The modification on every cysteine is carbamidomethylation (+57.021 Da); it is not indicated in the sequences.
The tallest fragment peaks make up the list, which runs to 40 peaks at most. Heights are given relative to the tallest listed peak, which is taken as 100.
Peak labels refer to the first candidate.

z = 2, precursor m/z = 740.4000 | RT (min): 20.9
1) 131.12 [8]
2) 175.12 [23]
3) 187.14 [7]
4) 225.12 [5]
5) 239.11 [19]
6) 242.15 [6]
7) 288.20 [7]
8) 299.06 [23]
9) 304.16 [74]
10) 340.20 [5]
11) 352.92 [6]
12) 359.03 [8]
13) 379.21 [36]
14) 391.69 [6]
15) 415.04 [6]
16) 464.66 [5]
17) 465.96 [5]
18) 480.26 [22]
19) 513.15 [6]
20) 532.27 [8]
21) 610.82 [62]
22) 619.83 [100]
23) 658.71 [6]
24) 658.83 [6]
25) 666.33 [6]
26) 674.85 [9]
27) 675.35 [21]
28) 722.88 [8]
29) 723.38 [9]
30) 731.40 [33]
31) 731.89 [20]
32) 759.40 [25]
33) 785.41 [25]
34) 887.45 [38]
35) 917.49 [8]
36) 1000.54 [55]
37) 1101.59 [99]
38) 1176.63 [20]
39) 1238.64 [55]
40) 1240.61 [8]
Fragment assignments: 175.12 y1 +R, 304.16 y2 +Q(deam), 532.27 y4 +LD, 759.40 y6 +QV, 887.45 y7 +Q, 1000.54 y8 +L, 1101.59 y9 +T, 1238.64 y10 +H, 619.83 y10^2+, 242.15 b2 +LQ, 379.21 b3 +H, 480.26 b4 +T, 1176.63 b10, 610.82 y10-H2O^2+, 674.85 y11-H2O^2+, 675.35 y11-NH3^2+, 225.12 b2-NH3, 731.40 parent-H2O^2+, 731.89 parent-NH3^2+, 239.11 int(HT)
Match: LQHTLQQVLDQ(deam)R
Est. probability: 0.99
Lower-ranked matches: none found
Mods: deamidation on Q11 | Formula: C63H106N20O21 | Bonds covered: 8 of 11 | Protein: DNA fragmentation factor subunit alpha (DFFA, O00273) | Location: 171-182 | Organism: Homo sapiens | Precursor neutral mass: 1478.785 Da | Order not shown by the fragments: L1-Q2, Q7-V8, L9-D10

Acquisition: Sample origin: Homo sapiens. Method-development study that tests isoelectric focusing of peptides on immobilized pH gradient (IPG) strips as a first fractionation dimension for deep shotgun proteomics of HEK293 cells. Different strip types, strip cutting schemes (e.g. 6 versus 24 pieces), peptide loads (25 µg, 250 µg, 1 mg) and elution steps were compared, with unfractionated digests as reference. Experimental condition: run type: fraction series; strain: HEK293; material: cells; fraction: 18. The digesting enzyme was trypsin. MS/MS fragmentation: HCD.